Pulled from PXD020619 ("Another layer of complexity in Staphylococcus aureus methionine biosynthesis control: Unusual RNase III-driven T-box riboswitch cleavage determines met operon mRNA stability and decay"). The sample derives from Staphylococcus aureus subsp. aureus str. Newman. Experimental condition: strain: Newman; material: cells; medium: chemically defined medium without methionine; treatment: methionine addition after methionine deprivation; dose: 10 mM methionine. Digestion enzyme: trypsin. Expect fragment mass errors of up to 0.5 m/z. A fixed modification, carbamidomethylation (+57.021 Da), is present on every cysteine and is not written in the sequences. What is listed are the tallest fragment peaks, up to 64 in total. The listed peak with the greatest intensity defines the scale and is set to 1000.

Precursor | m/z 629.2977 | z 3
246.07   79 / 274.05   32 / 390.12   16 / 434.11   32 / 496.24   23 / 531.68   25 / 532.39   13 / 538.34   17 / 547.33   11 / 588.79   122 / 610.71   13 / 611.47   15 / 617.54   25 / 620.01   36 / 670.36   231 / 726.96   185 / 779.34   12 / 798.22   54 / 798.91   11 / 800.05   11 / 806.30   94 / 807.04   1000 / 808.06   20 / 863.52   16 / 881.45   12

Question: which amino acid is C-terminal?
Arginine, i.e. R.

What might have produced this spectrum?
CICLYNAPDEEAVR[Label:13C(6)15N(4)]R[Label:13C(6)15N(4)] 99%

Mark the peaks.
a2 (246.07), b2 (274.05), b3 (434.11), y8++ (496.24), y9++ (531.68), y10++ (588.79), y11++ (670.36), y12++ (726.96), b6-H2O (806.30), y13++ (807.04)

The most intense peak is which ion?
The signal at m/z 807.04 is annotated y13++: the last 13 residues (CLYNAPDEEAVRR), charge 2+.

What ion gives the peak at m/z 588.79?
m/z 588.79 is y10++: the last 10 residues (NAPDEEAVRR), charge 2+.